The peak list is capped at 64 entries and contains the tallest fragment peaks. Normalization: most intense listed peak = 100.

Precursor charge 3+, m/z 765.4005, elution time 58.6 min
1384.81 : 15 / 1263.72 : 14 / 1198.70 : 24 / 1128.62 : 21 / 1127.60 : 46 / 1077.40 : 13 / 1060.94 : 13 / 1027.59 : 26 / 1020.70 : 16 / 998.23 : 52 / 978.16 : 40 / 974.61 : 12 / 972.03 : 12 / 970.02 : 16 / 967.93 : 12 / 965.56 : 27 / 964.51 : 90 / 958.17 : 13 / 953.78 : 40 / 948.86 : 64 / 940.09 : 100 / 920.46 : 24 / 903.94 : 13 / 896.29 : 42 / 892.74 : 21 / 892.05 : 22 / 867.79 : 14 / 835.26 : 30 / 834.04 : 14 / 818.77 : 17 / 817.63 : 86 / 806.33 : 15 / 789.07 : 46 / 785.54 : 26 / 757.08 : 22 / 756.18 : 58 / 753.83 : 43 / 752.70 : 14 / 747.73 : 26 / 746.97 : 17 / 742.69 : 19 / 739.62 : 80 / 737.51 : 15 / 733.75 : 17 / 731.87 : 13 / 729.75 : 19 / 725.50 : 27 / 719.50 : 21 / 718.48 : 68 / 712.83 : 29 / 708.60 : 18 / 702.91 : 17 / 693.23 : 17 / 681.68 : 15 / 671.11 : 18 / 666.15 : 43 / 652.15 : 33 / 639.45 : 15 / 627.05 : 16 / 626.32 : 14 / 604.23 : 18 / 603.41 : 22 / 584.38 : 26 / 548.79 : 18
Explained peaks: 603.41 (y5), 718.48 (y6), 817.63 (y7), 964.51 (y8), 1127.60 (y9), 1198.70 (y10), 1384.81 (y12), 693.23 (y12 2+), 785.54 (y13 2+), 835.26 (y14 2+), 948.86 (y16 2+), 998.23 (y17 2+), 626.32 (b6), 725.50 (b7), 548.79 (b10 2+), 584.38 (b11 2+), 666.15 (b12 2+), 739.62 (b13 2+), 789.07 (b14 2+), 1060.94 (b19 2+), 719.50 (y6 M+1), 818.77 (y7 M+1), 965.56 (y8 M+1), 1128.62 (y9 M+1)
Best match: GNKVNIVK(cam)GEAYFVDNNSLR
ID confidence: 65%
Also possible: GNKVNIVKGE(cam)AYFVDNNSLR, 20%; something unlisted, 15%

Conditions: The specimen is from Staphylococcus aureus subsp. aureus str. Newman. The sample: strain: Newman; material: cells; medium: chemically defined medium without methionine; treatment: methionine addition after methionine deprivation; dose: 10 mM methionine; time: 240 min after methionine addition; method: Orbitrap Elite, label-free. The enzyme used for digestion was trypsin. Ions fragmented via CID. Low-resolution MS/MS; allow 0.5 m/z on fragment masses.